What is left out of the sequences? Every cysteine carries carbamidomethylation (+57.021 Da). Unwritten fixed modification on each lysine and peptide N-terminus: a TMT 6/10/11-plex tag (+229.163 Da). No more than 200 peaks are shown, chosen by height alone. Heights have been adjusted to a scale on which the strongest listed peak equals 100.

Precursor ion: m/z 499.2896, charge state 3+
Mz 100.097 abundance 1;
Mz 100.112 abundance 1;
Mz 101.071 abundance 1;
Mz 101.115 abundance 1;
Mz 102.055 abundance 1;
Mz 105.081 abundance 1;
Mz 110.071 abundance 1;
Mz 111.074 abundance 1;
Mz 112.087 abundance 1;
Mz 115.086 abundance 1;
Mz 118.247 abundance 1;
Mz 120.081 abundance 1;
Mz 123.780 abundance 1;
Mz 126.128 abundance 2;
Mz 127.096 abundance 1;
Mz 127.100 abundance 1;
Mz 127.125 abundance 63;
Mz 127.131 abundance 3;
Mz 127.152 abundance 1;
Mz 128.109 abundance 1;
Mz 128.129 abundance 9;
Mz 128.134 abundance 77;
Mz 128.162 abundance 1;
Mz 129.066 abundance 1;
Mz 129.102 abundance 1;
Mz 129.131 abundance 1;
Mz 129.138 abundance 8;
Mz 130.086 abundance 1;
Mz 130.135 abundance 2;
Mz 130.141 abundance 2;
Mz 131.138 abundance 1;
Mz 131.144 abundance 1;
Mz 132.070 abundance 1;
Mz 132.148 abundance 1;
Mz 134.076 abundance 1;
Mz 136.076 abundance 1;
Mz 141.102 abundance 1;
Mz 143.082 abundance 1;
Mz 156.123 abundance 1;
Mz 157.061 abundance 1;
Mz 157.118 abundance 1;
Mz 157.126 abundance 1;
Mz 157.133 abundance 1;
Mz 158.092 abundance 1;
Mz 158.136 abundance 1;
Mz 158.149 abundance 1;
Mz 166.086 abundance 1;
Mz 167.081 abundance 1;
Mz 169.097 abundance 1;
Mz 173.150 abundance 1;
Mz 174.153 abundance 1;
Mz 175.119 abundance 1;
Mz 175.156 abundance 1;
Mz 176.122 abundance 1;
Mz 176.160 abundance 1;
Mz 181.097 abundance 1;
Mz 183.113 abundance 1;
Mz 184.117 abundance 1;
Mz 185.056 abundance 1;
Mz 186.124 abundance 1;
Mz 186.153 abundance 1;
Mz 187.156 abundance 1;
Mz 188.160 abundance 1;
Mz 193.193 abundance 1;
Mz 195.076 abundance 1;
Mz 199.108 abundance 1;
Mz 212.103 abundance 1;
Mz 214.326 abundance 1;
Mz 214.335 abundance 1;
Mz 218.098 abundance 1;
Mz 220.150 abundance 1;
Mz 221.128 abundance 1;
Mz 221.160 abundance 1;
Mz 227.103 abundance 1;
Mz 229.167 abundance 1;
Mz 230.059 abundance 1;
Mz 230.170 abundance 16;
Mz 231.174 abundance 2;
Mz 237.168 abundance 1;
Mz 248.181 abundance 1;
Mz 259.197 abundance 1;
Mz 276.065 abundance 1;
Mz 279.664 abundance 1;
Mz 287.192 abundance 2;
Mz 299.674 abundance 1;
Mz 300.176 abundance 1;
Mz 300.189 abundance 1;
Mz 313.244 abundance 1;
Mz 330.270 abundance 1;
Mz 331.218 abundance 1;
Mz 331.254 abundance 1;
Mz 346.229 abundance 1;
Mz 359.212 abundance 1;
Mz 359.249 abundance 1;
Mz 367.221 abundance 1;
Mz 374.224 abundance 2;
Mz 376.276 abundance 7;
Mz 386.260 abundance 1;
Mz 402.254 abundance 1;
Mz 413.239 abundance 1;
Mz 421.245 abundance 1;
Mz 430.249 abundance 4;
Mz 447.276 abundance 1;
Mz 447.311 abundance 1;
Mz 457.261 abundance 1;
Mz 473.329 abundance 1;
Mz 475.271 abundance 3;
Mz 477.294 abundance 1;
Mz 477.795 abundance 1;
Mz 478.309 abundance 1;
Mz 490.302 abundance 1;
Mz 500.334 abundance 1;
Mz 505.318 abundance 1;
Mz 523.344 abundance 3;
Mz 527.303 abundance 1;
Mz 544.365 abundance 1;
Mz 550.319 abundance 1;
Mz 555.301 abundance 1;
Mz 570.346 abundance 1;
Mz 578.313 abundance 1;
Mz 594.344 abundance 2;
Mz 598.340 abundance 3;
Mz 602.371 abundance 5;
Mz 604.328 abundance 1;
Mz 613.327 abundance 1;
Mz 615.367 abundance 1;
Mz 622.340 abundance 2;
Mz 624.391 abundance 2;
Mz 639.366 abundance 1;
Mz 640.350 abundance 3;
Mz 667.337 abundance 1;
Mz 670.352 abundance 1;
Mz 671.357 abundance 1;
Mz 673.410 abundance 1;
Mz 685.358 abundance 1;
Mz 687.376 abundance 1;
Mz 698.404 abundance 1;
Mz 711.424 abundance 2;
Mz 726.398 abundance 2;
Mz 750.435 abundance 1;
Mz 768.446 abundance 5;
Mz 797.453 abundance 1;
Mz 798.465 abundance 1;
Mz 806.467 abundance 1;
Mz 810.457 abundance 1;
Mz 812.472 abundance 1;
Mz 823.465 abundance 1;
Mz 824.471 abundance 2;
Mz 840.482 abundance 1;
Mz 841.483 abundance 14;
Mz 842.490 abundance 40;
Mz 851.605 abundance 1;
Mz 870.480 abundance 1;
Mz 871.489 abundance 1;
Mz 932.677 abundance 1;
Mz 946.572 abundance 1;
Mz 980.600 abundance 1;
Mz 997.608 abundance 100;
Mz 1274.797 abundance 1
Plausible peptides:
#1 EAPAQPAPEK [probable, 90%]
PTMs: only the fixed ones; Calculated mass: 1494.8448 Da; Mass error: +1.5 ppm; Matched intensity: 49%; Bonds covered: 9 of 9; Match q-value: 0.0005; From protein: Splicing factor 3A subunit 2 (SF3A2, Q15428); Protein positions: 92-101; Measured neutral mass: 1494.847 Da; Residues whose order the peaks leave open: none
Peak assignments: 376.276 is y1 | 505.318 is y2 | 602.371 is y3 | 673.410 is y4 | 359.212 is b1 | 430.249 is b2 | 527.303 is b3 | 598.340 is b4 | 726.398 is b5 | 359.249 is y1-NH3 | 331.218 is a1 | 402.254 is a2 | 570.346 is a4 | 698.404 is a5 | 101.071 is immonium Q | 102.055 is immonium E | 230.170 is tag ion | 126.128 is tag reporter | 127.125 is tag reporter | 127.131 is tag reporter | 128.129 is tag reporter | 128.134 is tag reporter | 129.131 is tag reporter | 129.138 is tag reporter | 130.135 is tag reporter | 130.141 is tag reporter | 131.138 is tag reporter | 131.144 is tag reporter | 132.148 is tag reporter M+1 | 231.174 is tag ion M+1

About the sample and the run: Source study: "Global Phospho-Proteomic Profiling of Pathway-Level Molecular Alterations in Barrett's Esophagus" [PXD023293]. The sample originates from Homo sapiens. Recorded for this sample: material: esophageal biopsy; multiplexed: Barrett's esophagus, paired adjacent normal and non-Barrett's control biopsies. The protease here was trypsin. Recorded on Q Exactive HF-X. Where isotope peaks gave a fragment's charge, it was converted to its singly charged m/z.